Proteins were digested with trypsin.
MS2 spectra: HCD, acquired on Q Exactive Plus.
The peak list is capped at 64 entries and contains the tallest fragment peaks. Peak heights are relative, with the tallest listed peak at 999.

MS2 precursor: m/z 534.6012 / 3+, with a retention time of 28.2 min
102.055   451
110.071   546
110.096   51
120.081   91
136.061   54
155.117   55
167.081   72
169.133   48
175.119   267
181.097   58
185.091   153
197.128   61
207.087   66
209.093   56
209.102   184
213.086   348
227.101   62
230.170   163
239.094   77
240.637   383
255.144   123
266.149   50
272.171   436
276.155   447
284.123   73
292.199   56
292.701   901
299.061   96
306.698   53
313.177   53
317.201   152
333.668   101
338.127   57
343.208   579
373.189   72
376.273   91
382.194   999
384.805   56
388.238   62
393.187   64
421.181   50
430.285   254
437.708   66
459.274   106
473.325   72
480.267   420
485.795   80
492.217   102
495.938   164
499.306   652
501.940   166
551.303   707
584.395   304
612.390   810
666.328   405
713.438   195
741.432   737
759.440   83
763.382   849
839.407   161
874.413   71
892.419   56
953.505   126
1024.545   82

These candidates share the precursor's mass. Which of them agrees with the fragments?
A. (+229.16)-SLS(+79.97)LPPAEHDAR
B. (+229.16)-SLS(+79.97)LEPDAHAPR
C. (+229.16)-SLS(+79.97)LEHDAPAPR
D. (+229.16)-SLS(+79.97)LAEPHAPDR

Answer: B
The b and y ion matches total 5 for A, 15 for B, 9 for C and 4 for D.

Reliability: 99%
Assignments: {"imm. E": 102.055, "imm. H": 110.071, "y1": 175.119, "PD-CO internal": 185.091, "EP-H2O internal": 209.093, "AH internal": 209.102, "PD internal": 213.086, "EP internal": 227.101, "tag ion": 230.170, "y4²⁺": 240.637, "y2-NH3": 255.144, "y2": 272.171, "y5²⁺": 276.155, "PDA internal": 284.123, "b1": 317.201, "y6²⁺": 333.668, "y3": 343.208, "y7-H2O²⁺": 373.189, "y7²⁺": 382.194, "PDAH internal": 421.181, "b2": 430.285, "y8-H2O²⁺": 437.708, "y4": 480.267, "PDAHA internal": 492.217, "b3-H3PO4": 499.306, "parent-H3PO4³⁺": 501.940, "y5": 551.303, "b4-H3PO4": 612.390, "y6": 666.328, "b5-H3PO4": 741.432, "y7": 763.382, "b5": 839.407, "y8-H2O": 874.413, "y8": 892.419, "b7-H3PO4": 953.505, "b8-H3PO4": 1024.545}